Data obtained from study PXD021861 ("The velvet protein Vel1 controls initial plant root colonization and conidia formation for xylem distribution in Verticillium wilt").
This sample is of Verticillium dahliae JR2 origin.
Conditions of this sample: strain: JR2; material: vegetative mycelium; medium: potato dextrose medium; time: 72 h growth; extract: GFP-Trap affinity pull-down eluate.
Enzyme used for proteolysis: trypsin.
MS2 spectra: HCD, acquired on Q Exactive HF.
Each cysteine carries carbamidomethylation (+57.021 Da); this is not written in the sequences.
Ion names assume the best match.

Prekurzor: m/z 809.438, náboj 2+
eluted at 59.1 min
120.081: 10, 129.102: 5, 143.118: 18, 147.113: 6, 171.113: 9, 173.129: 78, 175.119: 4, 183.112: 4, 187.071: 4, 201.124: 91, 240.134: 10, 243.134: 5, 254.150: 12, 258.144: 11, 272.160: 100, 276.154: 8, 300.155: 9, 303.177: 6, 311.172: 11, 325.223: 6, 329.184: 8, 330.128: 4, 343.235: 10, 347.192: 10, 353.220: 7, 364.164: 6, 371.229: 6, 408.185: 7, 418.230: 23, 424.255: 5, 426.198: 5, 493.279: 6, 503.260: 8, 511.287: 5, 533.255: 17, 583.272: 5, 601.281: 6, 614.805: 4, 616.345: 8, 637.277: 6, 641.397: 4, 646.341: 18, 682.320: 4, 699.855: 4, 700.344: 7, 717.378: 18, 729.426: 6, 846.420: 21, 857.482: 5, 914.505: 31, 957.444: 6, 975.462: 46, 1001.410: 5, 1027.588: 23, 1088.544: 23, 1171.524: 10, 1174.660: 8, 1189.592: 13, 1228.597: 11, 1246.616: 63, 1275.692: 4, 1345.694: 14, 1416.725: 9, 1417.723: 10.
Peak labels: 175.119 y(1) | 303.177 y(2) | 503.260 y(4) | 616.345 y(5) | 729.426 y(6) | 857.482 y(7) | 914.505 y(8) | 1027.588 y(9) | 1174.660 y(10) | 1275.692 y(11) | 426.198 b(4)-H2O | 201.124 a(2) | 120.081 imm F
Best match: EVNTFLGQIIAEQR [high]
Molecular formula: C71H116N20O23; Calculated monoisotopic mass: 1616.8522 Da; Neutral mass: 1616.861 Da; Order taken from the database: E1-N3, A11-E12